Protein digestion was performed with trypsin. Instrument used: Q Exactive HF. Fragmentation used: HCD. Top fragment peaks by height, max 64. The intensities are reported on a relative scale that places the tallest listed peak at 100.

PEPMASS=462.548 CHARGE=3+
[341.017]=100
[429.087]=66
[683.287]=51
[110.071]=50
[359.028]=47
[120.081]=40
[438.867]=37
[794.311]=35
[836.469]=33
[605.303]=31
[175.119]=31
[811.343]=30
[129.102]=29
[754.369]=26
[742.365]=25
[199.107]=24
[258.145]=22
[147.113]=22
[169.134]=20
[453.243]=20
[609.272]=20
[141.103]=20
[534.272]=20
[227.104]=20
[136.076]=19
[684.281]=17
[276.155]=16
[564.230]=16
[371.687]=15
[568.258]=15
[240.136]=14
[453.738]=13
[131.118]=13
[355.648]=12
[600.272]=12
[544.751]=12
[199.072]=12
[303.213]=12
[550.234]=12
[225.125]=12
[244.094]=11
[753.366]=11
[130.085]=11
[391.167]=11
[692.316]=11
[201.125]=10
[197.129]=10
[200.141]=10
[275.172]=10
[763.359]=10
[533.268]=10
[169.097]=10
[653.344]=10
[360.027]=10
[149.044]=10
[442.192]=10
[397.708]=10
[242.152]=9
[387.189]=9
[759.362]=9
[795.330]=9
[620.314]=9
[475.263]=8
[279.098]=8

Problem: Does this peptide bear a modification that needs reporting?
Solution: Modifications to report: none.

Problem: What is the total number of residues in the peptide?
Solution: 12 residues.

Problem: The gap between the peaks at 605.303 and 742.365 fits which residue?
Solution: The peaks are 137.062 apart, matching histidine (H) with residue mass 137.059.

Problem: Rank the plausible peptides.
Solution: APENTMHAMQQK
P(correct): 99%

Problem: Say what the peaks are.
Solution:
| m/z | ion |
|---|---|
| 110.071 | Imm-H |
| 129.102 | y1-18 |
| 130.085 | y1-17 |
| 141.103 | a2 |
| 147.113 | y1 |
| 169.097 | b2 |
| 258.145 | y2-17 |
| 275.172 | y2 |
| 371.687 | y6^2+ |
| 391.167 | b7^2+ |
| 438.867 | y11^3+ |
| 442.192 | int PENT |
| 534.272 | y4 |
| 544.751 | y9^2+ |
| 600.272 | y10-18^2+ |
| 605.303 | y5 |
| 609.272 | y10^2+ |
| 742.365 | y6 |